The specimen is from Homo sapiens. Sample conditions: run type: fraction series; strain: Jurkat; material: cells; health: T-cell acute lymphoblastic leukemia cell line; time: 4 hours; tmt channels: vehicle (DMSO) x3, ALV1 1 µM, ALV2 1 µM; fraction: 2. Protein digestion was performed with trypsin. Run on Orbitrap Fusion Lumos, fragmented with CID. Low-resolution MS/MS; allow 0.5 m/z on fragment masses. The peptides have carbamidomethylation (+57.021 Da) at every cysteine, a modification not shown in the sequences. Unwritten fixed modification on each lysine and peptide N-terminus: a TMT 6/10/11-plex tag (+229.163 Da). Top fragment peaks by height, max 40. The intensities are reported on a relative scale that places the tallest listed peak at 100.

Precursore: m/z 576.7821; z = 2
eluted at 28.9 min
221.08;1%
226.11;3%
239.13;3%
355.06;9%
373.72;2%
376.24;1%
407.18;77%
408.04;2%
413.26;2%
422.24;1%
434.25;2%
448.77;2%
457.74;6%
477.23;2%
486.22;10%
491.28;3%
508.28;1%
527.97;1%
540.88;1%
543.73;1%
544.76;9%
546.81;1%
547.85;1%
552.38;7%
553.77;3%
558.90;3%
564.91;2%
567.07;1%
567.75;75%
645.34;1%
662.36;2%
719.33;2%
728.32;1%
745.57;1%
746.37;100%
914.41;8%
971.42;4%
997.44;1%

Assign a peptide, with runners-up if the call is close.
GM[+15.9949]GPGTPAGY (prob. 0.99)

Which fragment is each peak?
mz,ion
239.13,y2
407.18,y4
662.36,y7
719.33,y8
434.25,b2
491.28,b3
645.34,b5
746.37,b6
914.41,b8
971.42,b9
728.32,b6-H2O
567.75,precursor-H2O 2+
408.04,y4 iso1

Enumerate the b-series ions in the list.
b2, b3, b5, b6, b8 and b9.

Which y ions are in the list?
y2, y4, y7 and y8.

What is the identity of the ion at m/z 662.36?
m/z 662.36 corresponds to y7, i.e. the last 7 residues (PGTPAGY), charge 1+.

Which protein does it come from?
Splicing factor, proline- and glutamine-rich (SFPQ, P23246), residues 682 to 691.